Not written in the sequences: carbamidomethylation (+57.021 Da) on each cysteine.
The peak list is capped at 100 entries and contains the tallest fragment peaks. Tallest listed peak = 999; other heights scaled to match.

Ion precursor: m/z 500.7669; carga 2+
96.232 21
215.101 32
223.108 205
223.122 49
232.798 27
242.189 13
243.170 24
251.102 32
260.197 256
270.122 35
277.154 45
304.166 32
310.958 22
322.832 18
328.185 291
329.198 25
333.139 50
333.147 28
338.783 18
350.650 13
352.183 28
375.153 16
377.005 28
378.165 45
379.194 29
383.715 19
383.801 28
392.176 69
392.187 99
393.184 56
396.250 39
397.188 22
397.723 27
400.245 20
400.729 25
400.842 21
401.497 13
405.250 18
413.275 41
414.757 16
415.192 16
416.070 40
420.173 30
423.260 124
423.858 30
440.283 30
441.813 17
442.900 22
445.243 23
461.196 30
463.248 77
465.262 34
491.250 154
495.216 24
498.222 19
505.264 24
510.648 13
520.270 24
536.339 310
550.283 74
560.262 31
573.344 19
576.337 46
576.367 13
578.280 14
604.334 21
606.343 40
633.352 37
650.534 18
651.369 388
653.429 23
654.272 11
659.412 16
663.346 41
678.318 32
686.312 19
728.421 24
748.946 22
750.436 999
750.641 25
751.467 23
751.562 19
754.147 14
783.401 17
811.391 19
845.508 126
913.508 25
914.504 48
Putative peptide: SYVDLYLK, probability 0.99
Precursor mass error: -8.4 ppm
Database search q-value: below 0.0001
Protein: DNA topoisomerase 2 (TOP2A, F1MDU7)
Protein positions: 269-276
Species: Bos taurus
Neutral mass: 999.519 Da
Matched peaks: 215.101 -> int VD, 223.108 -> a2, 243.170 -> y2-NH3, 251.102 -> b2, 260.197 -> y2, 277.154 -> int LY, 328.185 -> int VDL, 378.165 -> int YVD, 405.250 -> y3-H2O, 423.260 -> y3, 491.250 -> int YVDL, 505.264 -> int DLYL, 536.339 -> y4, 550.283 -> a5, 560.262 -> b5-H2O, 578.280 -> b5, 633.352 -> y5-H2O, 651.369 -> y5, 750.436 -> y6, 913.508 -> y7

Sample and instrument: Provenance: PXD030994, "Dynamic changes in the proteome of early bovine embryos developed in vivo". The sample under study is from Bos taurus. The sample was digested using trypsin. The data come from timsTOF Pro.